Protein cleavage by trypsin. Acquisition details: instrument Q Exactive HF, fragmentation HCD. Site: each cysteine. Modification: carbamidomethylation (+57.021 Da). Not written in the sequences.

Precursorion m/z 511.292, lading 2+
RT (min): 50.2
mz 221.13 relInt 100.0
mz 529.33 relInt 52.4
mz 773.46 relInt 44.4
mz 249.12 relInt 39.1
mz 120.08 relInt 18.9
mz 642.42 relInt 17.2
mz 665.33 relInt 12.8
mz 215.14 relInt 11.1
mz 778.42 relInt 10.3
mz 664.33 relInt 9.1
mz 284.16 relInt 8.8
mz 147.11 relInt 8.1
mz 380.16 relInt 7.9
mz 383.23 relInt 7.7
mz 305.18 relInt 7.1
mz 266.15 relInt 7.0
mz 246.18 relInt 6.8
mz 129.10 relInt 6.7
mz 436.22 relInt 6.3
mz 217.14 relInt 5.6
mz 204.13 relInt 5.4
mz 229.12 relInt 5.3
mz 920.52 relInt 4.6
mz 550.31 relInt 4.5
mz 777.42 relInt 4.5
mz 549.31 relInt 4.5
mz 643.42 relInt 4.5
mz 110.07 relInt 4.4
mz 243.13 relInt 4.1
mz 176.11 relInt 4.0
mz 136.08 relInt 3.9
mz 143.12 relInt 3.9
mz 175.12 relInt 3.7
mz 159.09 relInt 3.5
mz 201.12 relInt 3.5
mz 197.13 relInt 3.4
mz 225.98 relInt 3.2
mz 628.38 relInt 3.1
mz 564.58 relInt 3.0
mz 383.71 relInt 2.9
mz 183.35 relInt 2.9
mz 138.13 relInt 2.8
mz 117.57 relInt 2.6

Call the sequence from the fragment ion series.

The precursor m/z of 511.292 at charge 2+ translates to a neutral mass of 1020.569 Da.

y ions in order from the C-terminus, measured from water plus a proton (19.018):
y1 147.11: +128.09 = K
y2 246.18: +99.07 = V
y 529.33: +283.15 = possibly P + W
y 642.42: +113.09 = L/I
y 773.46: +131.04 = M
y 920.52: +147.06 = F
Step from the last y ion to MH+: 101.06 = T

Stepping through the b ions from the N-terminus, beginning from a proton (1.007):
b2 249.12: +248.11 = possibly F + T
b3 380.16: +131.04 = M

The steps fix TFML[283.15 Da]VK, where a mass stands for residues that they leave open. Leu and Ile weigh the same, so both are written L.

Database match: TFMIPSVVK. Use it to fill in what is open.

PSV weighs 283.153, for the gap of 283.15.
The peptide's calculated mass is 1020.568 Da.

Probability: 99%
Matched peaks:
ion	m/z
y1	147.11
y2	246.18
y5	529.33
y6	642.42
y7	773.46
y8	920.52
b2	249.12
b3	380.16
y1-H2O	129.10
a2	221.13
int. PSV-H2O	266.15
int. PSV	284.16
int. PSVV	383.23
Imm-F	120.08
Looks chimeric with: ELLDLMTGK (2+, m/z 510.27): y2 204.13, b2 243.13, y3 305.18, y4 436.22, y6 664.33, y7 777.42